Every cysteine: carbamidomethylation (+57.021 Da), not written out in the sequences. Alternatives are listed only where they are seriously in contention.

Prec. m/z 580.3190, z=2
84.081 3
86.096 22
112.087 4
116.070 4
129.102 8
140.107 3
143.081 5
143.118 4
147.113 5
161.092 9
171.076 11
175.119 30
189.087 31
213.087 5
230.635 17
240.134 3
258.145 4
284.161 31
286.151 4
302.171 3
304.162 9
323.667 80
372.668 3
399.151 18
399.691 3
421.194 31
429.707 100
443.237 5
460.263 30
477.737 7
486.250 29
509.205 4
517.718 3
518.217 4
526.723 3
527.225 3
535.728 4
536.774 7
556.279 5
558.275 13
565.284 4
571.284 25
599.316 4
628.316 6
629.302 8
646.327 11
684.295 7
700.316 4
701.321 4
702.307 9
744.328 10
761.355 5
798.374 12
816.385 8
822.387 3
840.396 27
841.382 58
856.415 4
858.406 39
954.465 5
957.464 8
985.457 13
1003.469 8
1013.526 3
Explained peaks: nothing assigned
First choice: unknown
Precursor neutral mass: 1158.623 Da

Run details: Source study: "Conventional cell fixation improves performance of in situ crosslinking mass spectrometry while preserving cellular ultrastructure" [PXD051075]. Species in the dataset: Escherichia coli and Homo sapiens. Recorded for this sample: strain: A549; material: cells; treatment: no fixation; dose: 1 mM labeling reagent; time: 30 min labeling; medium: Ham's F-12K with 10% FBS. Cleavage enzyme: trypsin. Instrument: Orbitrap Eclipse, HCD.